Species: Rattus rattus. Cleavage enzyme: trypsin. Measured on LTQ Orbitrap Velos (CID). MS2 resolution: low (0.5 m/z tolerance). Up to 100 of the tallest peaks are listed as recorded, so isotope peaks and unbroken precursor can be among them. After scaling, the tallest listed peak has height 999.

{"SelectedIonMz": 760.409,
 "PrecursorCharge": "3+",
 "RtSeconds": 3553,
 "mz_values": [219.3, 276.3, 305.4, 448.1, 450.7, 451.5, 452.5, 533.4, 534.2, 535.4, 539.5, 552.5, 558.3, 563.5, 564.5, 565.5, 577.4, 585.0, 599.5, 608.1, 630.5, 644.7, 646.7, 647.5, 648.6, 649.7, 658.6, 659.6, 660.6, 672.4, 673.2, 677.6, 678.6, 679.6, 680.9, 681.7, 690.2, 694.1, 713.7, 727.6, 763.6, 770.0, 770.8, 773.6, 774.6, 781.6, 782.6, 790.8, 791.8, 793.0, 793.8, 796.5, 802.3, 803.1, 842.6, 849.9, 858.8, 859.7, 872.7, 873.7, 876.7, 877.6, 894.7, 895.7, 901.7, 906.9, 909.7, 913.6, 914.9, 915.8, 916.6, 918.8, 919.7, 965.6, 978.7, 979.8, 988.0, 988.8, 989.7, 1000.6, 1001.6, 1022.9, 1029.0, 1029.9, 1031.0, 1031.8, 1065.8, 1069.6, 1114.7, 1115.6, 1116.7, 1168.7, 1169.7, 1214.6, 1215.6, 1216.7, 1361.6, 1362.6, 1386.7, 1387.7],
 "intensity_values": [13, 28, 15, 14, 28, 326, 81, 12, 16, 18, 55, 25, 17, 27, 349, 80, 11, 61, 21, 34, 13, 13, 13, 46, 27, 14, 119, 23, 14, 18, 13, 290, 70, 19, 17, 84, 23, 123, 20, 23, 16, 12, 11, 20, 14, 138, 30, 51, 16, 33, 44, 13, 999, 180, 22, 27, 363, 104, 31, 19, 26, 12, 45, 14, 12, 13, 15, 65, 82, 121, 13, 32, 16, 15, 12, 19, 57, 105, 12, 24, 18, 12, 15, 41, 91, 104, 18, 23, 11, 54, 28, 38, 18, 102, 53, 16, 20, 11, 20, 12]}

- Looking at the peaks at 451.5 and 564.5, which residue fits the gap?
  The match is leucine or isoleucine (L/I): gap 113.0, residue mass 113.1.

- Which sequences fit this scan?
  (itraq8)-FM(ox)QDASDVM(ox)QLLLK(itraq8)
Certainty: 0.99

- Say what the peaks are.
  y1+ 451.5 | y2+ 564.5 | y3+ 677.6 | y4+ 790.8 | y5+ 918.8 | b2+ 599.5 | b3+ 727.6 | b4+ 842.6 | b5+ 913.6 | b6+ 1000.6 | b7+ 1115.6 | b8+ 1214.6 | b8++ 608.1 | b9++ 681.7 | b11++ 802.3 | b12++ 858.8 | y4-NH3+ 773.6 | b11-H2O++ 793.0 | y13++ or b13++ 914.9 | y2+ iso1 565.5 | y3+ iso1 678.6 | y4+ iso1 791.8 | y5+ iso1 919.7 | b6+ iso1 1001.6 | b7+ iso1 1116.7 | b8+ iso1 1215.6

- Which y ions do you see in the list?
  y1, y2, y3, y4 and y5.